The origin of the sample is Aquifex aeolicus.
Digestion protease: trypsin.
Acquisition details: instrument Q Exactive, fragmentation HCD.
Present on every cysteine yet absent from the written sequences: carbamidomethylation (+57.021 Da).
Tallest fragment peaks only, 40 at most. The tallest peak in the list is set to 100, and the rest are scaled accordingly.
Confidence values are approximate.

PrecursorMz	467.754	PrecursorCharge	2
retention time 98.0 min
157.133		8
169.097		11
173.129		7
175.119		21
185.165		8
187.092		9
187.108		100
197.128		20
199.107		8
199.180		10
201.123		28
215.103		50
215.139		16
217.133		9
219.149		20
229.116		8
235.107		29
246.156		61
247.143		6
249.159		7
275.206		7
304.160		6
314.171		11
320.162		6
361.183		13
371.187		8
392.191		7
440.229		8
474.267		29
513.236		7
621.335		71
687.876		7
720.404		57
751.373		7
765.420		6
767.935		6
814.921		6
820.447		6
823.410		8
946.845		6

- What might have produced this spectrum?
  {"DVVFLDAR": "99%"}

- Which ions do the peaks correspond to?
  y1+ (175.119) | a2+ (187.108) | b2+ (215.103) | int. VF-CO (219.149) | y2+ (246.156) | int. VF (247.143) | b3+ (314.171) | y3+ (361.183) | y4+ (474.267) | y5+ (621.335) | y6+ (720.404)

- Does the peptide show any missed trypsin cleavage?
  The peptide contains none.